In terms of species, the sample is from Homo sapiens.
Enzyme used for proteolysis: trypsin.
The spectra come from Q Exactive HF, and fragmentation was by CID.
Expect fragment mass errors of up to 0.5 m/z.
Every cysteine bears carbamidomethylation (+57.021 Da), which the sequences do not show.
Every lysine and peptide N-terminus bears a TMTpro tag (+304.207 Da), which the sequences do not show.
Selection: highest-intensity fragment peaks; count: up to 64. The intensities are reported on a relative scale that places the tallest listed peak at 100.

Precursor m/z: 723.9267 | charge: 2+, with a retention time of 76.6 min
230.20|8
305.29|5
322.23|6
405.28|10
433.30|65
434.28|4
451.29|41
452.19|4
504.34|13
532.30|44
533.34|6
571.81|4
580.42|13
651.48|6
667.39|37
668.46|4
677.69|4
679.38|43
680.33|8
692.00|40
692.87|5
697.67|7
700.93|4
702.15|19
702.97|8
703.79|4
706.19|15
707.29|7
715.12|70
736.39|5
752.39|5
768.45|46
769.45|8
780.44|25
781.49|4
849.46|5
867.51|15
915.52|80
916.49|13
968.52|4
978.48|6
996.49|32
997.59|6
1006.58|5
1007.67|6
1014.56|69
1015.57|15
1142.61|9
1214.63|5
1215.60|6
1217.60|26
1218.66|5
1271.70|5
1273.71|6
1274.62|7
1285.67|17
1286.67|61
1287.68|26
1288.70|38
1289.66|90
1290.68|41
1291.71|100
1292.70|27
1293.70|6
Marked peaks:
  451.29 y1 +K
  580.42 y2 +E
  667.39 y3 +S
  768.45 y4 +T
  915.52 y5 +F
  1014.56 y6 +V
  433.30 b1 +Q
  532.30 b2 +V
  679.38 b3 +F
  780.44 b4 +T
  867.51 b5 +S
  996.49 b6 +E
  849.46 b5-H2O
  978.48 b6-H2O
  405.28 a1
  504.34 a2
  651.48 a3
  752.39 a4
  968.52 a6
  715.12 prec-H2O²⁺
  452.19 y1 13C
  533.34 b2 13C
  668.46 y3 13C
  680.33 b3 13C
  769.45 y4 13C
  781.49 b4 13C
  916.49 y5 13C
  1015.57 y6 13C
Candidate sequences: {"QVFTSEK": "high, 99%"}
Chemical formula: C53[13C]14H109N11[15N]4O19
Calculated monoisotopic mass: 1445.8375 Da
Error: +0.9 ppm
Backbone bonds with an ion: 6 of 6
Taxon: Homo sapiens
Neutral mass: 1445.839 Da